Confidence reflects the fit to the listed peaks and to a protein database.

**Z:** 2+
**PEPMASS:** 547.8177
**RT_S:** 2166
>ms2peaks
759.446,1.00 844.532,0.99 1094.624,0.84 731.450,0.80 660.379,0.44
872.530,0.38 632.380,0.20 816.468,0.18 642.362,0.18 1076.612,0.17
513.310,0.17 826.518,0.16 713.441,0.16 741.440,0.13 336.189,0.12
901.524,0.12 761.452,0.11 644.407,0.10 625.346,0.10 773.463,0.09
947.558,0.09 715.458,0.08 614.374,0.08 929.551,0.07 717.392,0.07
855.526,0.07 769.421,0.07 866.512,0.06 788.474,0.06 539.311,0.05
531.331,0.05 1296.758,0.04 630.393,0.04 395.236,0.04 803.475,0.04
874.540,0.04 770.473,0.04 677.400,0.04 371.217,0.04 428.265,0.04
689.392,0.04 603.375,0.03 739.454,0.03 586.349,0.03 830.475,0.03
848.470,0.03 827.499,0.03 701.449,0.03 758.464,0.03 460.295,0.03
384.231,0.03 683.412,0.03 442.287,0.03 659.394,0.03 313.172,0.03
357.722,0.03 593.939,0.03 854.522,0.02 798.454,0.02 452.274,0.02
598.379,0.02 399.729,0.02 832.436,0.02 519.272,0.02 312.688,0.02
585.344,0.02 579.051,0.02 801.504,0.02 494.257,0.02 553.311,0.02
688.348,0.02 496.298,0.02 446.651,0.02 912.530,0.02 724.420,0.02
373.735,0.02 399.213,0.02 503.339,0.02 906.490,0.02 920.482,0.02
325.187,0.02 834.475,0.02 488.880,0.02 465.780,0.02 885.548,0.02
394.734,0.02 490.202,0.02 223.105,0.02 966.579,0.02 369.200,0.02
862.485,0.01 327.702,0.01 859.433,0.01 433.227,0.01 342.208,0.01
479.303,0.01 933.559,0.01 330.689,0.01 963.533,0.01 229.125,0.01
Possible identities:
* EVRKFVIGF (confidence 0.99)
PTMs: none
Molecular formula: C53H83N13O12
Matched intensity: 63%
Bond coverage: 6 of 8
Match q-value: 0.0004
Residues the ladder does not order: E1-V2, R3-K4
What each peak is: 223.105 is y2, 330.689 is b5(2+), 336.189 is y3, 371.217 is b6-H2O(2+), 513.310 is b4, 531.331 is VRKF internal, 539.311 is p-NH3(2+), 632.380 is a5, 642.362 is b5-H2O, 660.379 is b5, 731.450 is a6, 741.440 is b6-H2O, 759.446 is b6, 844.532 is a7, 854.522 is b7-H2O, 866.512 is y7, 872.530 is b7, 912.530 is b8-NH3, 929.551 is b8, 1094.624 is p

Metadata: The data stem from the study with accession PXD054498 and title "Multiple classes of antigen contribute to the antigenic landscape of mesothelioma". The sample comes from Homo sapiens. Sample conditions: material: pleural effusion cells; clinical group: epithelioid malignant pleural mesothelioma; extract: HLA class I peptides (W6/32 immunoprecipitation). Undigested sample; no protease applied. Data were collected on Bruker Daltonics timsTOF series.